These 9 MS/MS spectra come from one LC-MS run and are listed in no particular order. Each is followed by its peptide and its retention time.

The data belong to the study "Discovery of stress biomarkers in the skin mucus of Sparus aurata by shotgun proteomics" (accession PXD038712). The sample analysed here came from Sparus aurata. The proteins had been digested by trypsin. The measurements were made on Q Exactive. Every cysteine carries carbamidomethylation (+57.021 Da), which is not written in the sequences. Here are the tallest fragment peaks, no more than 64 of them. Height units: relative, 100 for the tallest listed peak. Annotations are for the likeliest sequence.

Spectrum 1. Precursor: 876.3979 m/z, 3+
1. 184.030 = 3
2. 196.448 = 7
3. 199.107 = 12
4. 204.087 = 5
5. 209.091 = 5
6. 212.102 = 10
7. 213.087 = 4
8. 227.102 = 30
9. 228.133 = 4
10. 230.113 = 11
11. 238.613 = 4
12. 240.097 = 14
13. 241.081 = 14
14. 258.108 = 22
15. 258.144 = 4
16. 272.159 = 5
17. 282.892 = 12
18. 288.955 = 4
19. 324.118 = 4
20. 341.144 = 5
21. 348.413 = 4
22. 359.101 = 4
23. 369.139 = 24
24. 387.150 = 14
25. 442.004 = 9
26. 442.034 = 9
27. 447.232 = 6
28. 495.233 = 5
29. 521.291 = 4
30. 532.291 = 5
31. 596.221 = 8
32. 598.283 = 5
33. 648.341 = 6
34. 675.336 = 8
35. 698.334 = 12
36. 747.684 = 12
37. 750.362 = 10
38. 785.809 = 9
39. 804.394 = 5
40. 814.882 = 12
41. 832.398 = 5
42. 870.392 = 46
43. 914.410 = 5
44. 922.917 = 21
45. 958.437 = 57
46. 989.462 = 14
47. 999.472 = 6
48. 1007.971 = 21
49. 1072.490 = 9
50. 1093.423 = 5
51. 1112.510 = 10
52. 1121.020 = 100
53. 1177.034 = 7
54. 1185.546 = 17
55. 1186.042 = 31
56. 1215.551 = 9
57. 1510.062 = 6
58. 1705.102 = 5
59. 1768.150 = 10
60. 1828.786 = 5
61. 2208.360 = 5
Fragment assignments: 447.23 is y4; 675.34 is y6 +VE; 804.39 is y7 +E; 989.46 is y9 +GQ; 495.23 is y9++; 1215.55 is y11 +PE; 750.36 is y13++ +RQ; 814.88 is y14++ +E; 922.92 is y16++ +SE; 958.44 is y17++ +A; 1007.97 is y18++ +V; 1072.49 is y19++ +E; 1121.02 is y20++ +P; 747.68 is y20+++; 1185.55 is y21++ +E; 258.11 is b2 +QE; 387.15 is b3 +E; 870.39 is b8; 914.41 is y16-NH3++; 999.47 is y18-NH3++; 1112.51 is y20-NH3++; 1177.03 is y21-NH3++; 240.10 is b2-H2O; 241.08 is b2-NH3; 369.14 is b3-H2O; 596.22 is b5-NH3; 230.11 is a2; 199.11 is internal EP-CO; 209.09 is internal EP-H2O; 227.10 is internal EP; 258.14 is internal VAS; 1186.04 is y21++ iso1
Match: QEEPEVASEERQPEGQEVEQSGR
Confidence: confident
Retention time: 34.7 min

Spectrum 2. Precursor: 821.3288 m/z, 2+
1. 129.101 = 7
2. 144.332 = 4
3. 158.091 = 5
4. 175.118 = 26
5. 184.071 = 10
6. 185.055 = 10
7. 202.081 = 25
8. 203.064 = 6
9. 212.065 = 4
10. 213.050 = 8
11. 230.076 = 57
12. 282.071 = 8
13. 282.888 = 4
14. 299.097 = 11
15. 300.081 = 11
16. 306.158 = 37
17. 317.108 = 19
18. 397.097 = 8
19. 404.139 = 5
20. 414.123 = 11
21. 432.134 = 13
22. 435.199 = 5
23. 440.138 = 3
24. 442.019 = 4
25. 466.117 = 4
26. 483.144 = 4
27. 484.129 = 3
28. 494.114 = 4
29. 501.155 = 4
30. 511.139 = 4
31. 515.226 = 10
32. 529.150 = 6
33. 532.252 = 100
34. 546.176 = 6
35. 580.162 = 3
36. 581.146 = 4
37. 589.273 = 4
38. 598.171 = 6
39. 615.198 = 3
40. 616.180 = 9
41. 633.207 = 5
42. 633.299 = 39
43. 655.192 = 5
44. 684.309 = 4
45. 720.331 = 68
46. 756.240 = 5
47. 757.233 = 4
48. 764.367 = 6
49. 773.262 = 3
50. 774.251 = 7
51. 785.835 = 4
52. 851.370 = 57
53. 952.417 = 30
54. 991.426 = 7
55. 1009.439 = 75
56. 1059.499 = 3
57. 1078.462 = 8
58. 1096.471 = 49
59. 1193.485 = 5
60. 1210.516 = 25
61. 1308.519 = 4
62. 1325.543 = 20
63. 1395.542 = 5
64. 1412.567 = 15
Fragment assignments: 175.12 is y1 +R; 306.16 is y2 +M; 435.20 is y3 +E; 532.25 is y4 +P; 633.30 is y5 +T; 720.33 is y6 +S; 851.37 is y7 +M; 952.42 is y8 +T; 1009.44 is y9 +G; 1096.47 is y10 +S; 1210.52 is y11 +N; 1325.54 is y12 +D; 1412.57 is y13 +S; 230.08 is b2 +ND; 317.11 is b3 +S; 432.13 is b4 +D; 546.18 is b5 +N; 633.21 is b6 +S; 158.09 is y1-NH3; 515.23 is y4-NH3; 991.43 is y9-H2O; 1078.46 is y10-H2O; 1193.49 is y11-NH3; 1308.52 is y12-NH3; 1395.54 is y13-NH3; 212.07 is b2-H2O; 213.05 is b2-NH3; 299.10 is b3-H2O; 300.08 is b3-NH3; 414.12 is b4-H2O; 529.15 is b5-NH3; 615.20 is b6-H2O; 616.18 is b6-NH3; 773.26 is b8-H2O; 774.25 is b8-NH3; 202.08 is a2; 404.14 is a4; 185.06 is internal DS-H2O; 203.06 is internal DS
Match: NDSDNSGTMSTPEMR
Confidence: confident
Retention time: 34.9 min

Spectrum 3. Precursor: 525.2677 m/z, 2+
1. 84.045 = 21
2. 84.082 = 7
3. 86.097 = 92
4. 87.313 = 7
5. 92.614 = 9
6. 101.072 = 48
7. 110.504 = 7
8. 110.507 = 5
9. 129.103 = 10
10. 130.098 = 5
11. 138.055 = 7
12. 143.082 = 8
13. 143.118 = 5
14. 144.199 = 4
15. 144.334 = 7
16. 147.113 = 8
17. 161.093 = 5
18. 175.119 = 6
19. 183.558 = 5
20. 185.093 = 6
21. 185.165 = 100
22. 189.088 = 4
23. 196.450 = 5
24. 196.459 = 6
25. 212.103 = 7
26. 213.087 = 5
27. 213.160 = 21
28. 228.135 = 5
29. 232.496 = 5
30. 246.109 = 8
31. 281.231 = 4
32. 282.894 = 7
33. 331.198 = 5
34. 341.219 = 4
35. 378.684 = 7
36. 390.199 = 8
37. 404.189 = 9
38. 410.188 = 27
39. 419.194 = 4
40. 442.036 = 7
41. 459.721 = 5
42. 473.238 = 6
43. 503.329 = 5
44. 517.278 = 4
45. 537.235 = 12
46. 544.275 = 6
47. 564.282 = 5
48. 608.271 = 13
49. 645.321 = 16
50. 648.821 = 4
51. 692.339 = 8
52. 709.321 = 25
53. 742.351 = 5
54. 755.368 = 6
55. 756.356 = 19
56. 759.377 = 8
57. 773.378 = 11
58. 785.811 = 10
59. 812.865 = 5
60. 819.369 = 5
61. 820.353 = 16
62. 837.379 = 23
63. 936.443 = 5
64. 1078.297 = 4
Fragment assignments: 147.11 is y1 +K; 390.20 is y3 +NE; 537.24 is y4 +M(+15.99); 608.27 is y5 +A; 709.32 is y6 +T; 837.38 is y7 +Q; 419.19 is y7++; 936.44 is y8 +V; 213.16 is b2 +LV; 341.22 is b3 +Q; 129.10 is y1-H2O; 473.24 is y4-CH4SO; 544.28 is y5-CH4SO; 645.32 is y6-CH4SO; 773.38 is y7-CH4SO; 819.37 is y7-H2O; 820.35 is y7-NH3; 410.19 is y7-H2O++; 459.72 is y8-H2O++; 185.17 is a2; 228.14 is internal VQ; 84.05 is imm. E-H2O; 84.08 is imm. K-NH3; 86.10 is imm. L/I; 101.07 is imm. Q
Match: LVQTAM(+15.99)NEK
Confidence: confident
Retention time: 18.6 min

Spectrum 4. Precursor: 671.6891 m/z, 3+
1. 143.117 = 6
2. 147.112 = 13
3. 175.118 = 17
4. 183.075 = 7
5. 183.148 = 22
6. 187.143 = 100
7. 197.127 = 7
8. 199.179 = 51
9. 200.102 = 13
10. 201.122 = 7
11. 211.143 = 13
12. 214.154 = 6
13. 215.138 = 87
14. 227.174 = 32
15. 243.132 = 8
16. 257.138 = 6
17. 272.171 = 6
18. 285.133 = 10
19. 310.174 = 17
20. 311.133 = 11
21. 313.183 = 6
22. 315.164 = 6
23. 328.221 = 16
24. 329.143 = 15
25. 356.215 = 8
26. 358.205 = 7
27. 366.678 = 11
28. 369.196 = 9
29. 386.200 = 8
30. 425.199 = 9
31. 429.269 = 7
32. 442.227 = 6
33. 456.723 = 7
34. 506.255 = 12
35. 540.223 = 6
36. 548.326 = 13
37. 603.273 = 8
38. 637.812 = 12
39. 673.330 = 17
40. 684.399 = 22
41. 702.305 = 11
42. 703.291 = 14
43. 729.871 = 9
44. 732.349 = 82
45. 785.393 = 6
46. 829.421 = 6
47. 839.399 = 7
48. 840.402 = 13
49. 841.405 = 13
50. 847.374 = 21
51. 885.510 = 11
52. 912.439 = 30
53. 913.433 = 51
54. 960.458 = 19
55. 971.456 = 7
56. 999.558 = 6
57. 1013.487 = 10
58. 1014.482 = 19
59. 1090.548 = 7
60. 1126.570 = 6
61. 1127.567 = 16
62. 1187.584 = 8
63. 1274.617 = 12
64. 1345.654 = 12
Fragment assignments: 175.12 is y1 +R; 369.20 is y3 +GH; 506.26 is y4 +H; 732.35 is y6 +PE; 366.68 is y6++; 847.37 is y7 +D; 960.46 is y8 +I; 1187.58 is y11 +GGI; 1274.62 is y12 +S; 637.81 is y12++; 1345.65 is y13 +A; 673.33 is y13++; 729.87 is y14++ +I; 829.42 is y16++ +AQ; 227.17 is b2 +LL; 356.22 is b3 +E; 785.39 is y15-NH3++; 199.18 is a2; 328.22 is a3; 311.13 is internal EAQ-H2O; 313.18 is internal AQI; 315.16 is internal SGGI; 329.14 is internal EAQ; 442.23 is internal LEAQ
Match: LLEAQIASGGIIDPEHGHR
Confidence: confident
Probably mixed in: TLLTPIYNDYK/2 at m/z 670.86, with 147.11 is y1; 215.14 is b2; 310.17 is y2; 425.20 is y3; 429.27 is b4; 702.31 is y5; 912.44 is y7; 1013.49 is y8; 1126.57 is y9
Retention time: 96.8 min

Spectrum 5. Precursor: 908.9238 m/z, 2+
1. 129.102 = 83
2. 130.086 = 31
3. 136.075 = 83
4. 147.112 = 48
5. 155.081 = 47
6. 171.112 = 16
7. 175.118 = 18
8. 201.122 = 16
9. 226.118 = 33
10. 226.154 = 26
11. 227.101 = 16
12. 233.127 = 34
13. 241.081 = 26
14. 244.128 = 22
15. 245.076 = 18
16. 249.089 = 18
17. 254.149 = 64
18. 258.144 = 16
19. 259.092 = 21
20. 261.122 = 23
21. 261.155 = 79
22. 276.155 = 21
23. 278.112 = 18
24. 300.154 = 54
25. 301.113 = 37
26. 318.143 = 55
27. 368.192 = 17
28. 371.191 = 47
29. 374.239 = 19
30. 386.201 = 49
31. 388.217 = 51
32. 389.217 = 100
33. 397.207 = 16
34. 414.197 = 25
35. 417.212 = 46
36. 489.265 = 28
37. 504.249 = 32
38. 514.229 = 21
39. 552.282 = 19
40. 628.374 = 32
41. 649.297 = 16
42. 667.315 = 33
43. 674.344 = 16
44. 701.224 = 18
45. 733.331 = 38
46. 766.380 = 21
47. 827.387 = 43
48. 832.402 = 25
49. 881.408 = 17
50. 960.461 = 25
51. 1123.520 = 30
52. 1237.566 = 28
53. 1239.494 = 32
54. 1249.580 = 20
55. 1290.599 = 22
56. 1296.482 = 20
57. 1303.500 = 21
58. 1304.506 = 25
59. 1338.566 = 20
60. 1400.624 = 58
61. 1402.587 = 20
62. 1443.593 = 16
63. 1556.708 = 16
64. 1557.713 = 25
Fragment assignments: 147.11 is y1 +K; 261.16 is y2 +N; 374.24 is y3 +I; 489.27 is y4 +D; 733.33 is y6 +ED; 832.40 is y7 +V; 960.46 is y8 +Q; 1123.52 is y9 +Y; 1237.57 is y10 +N; 1400.62 is y11 +Y; 827.39 is y14++ +PGV; 261.12 is b2 +YP; 318.14 is b3 +G; 417.21 is b4 +V; 1443.59 is b12; 129.10 is y1-H2O; 130.09 is y1-NH3; 244.13 is y2-NH3; 233.13 is a2; 389.22 is a4; 254.15 is internal PGV; 136.08 is imm. Y
Match: YPGVYNYQVEDDINK
Confidence: confident
Retention time: 87.5 min

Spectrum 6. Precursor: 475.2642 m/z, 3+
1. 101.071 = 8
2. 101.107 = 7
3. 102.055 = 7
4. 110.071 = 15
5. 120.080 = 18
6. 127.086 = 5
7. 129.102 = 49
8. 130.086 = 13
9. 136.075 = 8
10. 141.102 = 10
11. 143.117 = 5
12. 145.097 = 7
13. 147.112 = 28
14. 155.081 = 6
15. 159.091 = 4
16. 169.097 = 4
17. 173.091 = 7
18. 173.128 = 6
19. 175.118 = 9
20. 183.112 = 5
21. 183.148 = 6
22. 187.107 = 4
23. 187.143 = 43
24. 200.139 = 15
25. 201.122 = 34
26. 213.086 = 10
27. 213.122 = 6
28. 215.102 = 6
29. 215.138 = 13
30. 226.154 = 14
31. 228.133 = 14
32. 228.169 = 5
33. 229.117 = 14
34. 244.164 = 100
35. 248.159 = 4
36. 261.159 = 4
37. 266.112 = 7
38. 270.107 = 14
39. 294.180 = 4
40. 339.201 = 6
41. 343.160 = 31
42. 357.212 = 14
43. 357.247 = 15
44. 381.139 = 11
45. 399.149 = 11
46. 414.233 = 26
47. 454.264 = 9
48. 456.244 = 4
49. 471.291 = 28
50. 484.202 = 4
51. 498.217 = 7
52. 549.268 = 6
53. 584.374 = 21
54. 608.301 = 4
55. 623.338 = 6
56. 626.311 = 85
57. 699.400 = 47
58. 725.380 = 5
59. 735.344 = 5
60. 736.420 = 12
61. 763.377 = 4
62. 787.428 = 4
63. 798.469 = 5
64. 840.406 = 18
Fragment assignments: 147.11 is y1 +K; 244.16 is y2 +P; 357.25 is y3 +L; 471.29 is y4 +N; 584.37 is y5 +I; 699.40 is y6 +D; 798.47 is y7 +V; 228.17 is b2 +KV; 357.21 is b3 +E; 414.23 is b4 +G; 626.31 is b6 +PD; 725.38 is b7 +V; 840.41 is b8 +D; 129.10 is y1-H2O; 130.09 is y1-NH3; 226.15 is y2-H2O; 454.26 is y4-NH3; 339.20 is b3-H2O; 608.30 is b6-H2O; 101.11 is a1; 127.09 is internal GP-CO; 155.08 is internal GP; 187.11 is internal DV-CO; 200.14 is internal IN-CO; 201.12 is internal VE-CO; 213.09 is internal PD; 215.10 is internal DV; 228.13 is internal IN; 229.12 is internal VE; 270.11 is internal GPD; 343.16 is internal DIN; 399.15 is internal EGPD; 456.24 is internal DINL; 102.06 is imm. E
Match: KVEGPDVDINLPK
Confidence: confident
Retention time: 67.0 min

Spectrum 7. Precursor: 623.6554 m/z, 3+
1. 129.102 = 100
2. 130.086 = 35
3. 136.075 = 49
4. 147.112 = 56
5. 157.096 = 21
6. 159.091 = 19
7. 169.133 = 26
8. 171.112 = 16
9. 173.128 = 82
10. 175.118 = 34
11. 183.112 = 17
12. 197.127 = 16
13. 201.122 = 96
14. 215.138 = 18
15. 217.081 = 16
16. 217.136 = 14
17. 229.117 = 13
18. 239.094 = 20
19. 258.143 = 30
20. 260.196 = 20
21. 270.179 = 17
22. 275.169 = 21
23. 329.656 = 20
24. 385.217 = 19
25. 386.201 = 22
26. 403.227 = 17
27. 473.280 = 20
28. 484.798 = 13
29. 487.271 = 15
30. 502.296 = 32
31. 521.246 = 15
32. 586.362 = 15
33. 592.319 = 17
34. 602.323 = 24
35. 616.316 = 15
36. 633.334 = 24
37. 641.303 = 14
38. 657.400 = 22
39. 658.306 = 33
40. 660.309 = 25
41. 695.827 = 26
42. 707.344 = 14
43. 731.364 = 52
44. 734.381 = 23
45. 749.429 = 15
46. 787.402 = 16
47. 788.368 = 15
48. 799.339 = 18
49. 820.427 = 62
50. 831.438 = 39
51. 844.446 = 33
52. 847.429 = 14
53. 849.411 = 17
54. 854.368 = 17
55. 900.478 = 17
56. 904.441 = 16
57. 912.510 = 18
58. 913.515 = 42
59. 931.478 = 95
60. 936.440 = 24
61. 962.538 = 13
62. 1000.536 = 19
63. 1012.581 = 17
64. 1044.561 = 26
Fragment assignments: 147.11 is y1 +K; 275.17 is y2 +Q; 403.23 is y3 +Q; 502.30 is y4 +V; 633.33 is y5 +M; 734.38 is y6 +T; 849.41 is y7 +D; 936.44 is y8 +S; 171.11 is b2 +LG; 592.32 is b6; 820.43 is b8 +LD; 129.10 is y1-H2O; 130.09 is y1-NH3; 258.14 is y2-NH3; 385.22 is y3-H2O; 386.20 is y3-NH3
Match: LGLGHNLDLSDTMVQQK
Confidence: confident
Probably mixed in: APIRPDVVNFVHTNMR/3 at m/z 622.67, with 175.12 is y1; 521.25 is y4; 658.31 is y5; 749.43 is b7; 904.44 is y7; 962.54 is b9
Retention time: 97.3 min

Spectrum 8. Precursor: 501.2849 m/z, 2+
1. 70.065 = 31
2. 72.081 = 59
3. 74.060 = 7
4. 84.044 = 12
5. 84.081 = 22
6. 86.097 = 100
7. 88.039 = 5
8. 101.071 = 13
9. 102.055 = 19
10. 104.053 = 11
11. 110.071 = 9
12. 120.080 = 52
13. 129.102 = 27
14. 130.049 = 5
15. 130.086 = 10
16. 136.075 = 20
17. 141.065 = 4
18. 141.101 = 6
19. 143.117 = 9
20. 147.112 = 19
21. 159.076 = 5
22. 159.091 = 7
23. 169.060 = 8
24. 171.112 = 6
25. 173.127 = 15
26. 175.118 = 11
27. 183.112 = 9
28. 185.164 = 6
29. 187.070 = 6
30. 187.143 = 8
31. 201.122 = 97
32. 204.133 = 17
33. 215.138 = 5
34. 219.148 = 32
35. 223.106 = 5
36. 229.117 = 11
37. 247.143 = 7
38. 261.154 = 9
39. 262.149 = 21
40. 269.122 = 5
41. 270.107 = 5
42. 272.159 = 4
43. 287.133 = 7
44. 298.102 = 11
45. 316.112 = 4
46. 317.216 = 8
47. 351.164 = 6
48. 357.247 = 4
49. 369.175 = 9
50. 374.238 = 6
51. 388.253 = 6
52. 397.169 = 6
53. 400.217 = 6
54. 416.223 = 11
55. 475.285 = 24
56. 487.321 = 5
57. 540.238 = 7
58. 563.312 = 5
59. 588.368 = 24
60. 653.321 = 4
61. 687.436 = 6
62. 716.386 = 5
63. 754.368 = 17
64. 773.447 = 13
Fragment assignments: 147.11 is y1 +K; 261.15 is y2 +N; 374.24 is y3 +L; 487.32 is y4 +I; 773.45 is y7 +GTQ; 229.12 is b2 +DI; 129.10 is y1-H2O; 130.09 is y1-NH3; 369.18 is b4-H2O; 88.04 is a1; 201.12 is a2; 269.12 is internal GTQ-H2O; 272.16 is internal IGT; 287.13 is internal GTQ; 400.22 is internal IGTQ; 74.06 is imm. T; 84.04 is imm. Q-NH3; 84.08 is imm. K-NH3; 86.10 is imm. L/I; 101.07 is imm. Q
Match: DIGTQILNK
Confidence: confident
Retention time: 63.2 min

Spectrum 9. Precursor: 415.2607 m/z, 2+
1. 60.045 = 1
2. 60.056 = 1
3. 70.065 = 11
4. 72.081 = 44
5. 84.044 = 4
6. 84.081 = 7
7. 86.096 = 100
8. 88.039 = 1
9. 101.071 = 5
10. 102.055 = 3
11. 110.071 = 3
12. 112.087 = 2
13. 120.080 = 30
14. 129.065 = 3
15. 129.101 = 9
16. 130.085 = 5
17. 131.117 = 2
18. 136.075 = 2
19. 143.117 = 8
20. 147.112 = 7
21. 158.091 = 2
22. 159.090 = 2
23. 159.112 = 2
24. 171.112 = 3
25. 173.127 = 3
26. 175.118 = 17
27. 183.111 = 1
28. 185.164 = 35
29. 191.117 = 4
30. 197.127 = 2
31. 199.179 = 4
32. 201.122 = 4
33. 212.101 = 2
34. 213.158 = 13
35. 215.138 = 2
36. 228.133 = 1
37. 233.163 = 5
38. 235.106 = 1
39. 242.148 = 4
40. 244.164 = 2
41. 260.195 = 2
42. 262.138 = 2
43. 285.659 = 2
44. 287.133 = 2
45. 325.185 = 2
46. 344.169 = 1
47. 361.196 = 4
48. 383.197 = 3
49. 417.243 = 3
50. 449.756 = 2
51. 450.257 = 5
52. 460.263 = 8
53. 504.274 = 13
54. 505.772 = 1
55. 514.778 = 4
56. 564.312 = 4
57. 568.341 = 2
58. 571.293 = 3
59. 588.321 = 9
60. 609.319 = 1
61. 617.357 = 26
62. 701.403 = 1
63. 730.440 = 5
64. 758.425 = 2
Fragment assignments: 175.12 is y1 +R; 417.24 is y3 +LE; 504.27 is y4 +S; 617.36 is y5 +L; 730.44 is y6 +L; 213.16 is b2 +VL; 158.09 is y1-NH3; 287.13 is y2-NH3; 185.16 is a2; 173.13 is internal LS-CO; 183.11 is internal LS-H2O; 201.12 is internal LS; 60.05 is imm. S; 72.08 is imm. V; 84.04 is imm. E-H2O; 86.10 is imm. L/I; 102.06 is imm. E; 112.09 is imm. R-NH3
Match: VLLSLER
Confidence: confident
Probably mixed in: AGLQVWR/2 at m/z 415.24, with 129.07 is b2; 242.15 is b3; 361.20 is y2; 460.26 is y3; 588.32 is y4; 701.40 is y5; 758.43 is y6
Retention time: 64.9 min